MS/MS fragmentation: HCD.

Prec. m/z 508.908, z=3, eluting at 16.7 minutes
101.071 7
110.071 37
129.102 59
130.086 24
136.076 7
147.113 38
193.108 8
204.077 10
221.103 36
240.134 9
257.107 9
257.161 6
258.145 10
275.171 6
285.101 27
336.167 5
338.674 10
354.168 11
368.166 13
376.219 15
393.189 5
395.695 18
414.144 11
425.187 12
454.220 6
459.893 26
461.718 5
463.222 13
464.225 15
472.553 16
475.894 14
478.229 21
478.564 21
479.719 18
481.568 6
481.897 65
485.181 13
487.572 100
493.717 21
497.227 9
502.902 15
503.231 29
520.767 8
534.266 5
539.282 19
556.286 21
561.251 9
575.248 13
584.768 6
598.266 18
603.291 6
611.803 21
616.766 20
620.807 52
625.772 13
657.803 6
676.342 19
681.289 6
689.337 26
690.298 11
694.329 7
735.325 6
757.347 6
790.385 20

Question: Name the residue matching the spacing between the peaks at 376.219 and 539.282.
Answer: Gap: 163.063 | Match: tyrosine (Y) | Residue mass: 163.063

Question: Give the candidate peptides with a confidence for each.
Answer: M(+15.99)HEALHNHYTQK
Match probability: 0.99

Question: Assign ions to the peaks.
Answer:
147.113: y1
275.171: y2
376.219: y3
539.282: y4
676.342: y5
338.674: y5++
790.385: y6
395.695: y6++
464.225: y7++
520.767: y8++
556.286: y9++
620.807: y10++
689.337: y11++
459.893: y11+++
285.101: b2
414.144: b3
485.181: b4
598.266: b5
735.325: b6
368.166: b6++
425.187: b7++
493.717: b8++
575.248: b9++
625.772: b10++
129.102: y1-H2O
130.086: y1-NH3
257.161: y2-H2O
258.145: y2-NH3
611.803: y10-H2O++
221.103: b2-CH4SO
534.266: b5-CH4SO
616.766: b10-H2O++
681.289: b11-NH3++
257.107: a2
487.572: p-CH4SO+++
502.902: p-H2O+++
503.231: p-NH3+++
101.071: imm(Q)
110.071: imm(H)
136.076: imm(Y)